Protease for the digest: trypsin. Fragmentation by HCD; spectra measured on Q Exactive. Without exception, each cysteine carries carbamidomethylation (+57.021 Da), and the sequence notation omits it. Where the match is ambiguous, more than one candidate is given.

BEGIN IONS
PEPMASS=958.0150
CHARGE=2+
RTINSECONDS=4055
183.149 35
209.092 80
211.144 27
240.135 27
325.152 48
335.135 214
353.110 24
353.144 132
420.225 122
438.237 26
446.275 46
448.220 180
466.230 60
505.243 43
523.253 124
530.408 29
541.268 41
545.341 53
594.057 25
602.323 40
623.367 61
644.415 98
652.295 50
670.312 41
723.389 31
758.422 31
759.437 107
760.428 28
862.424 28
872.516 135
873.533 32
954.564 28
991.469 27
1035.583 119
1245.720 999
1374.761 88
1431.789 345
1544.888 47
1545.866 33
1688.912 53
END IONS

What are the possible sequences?
EPGSLGEPLYLDVVSALR
How sure: 0.99

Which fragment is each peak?
446.275,y4
545.341,y5 +V
644.415,y6 +V
759.437,y7 +D
872.516,y8 +L
1035.583,y9 +Y
1245.720,y11 +PL
623.367,y11++
1374.761,y12 +E
1431.789,y13 +G
1544.888,y14 +L
1688.912,y16 +GS
541.268,b6
670.312,b7 +E
209.092,b2-H2O
353.144,b4-H2O
466.230,b5-H2O
523.253,b6-H2O
652.295,b7-H2O
862.424,b9-H2O
183.149,int PL-CO
211.144,int PL
602.323,int PLYLD

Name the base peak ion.
What appears at m/z 1245.720 is y11, namely the last 11 residues (PLYLDVVSALR), charge 1+.

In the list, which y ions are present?
y4, y5, y6, y7, y8, y9, y11, y12, y13, y14 and y16.

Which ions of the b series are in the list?
b6 and b7.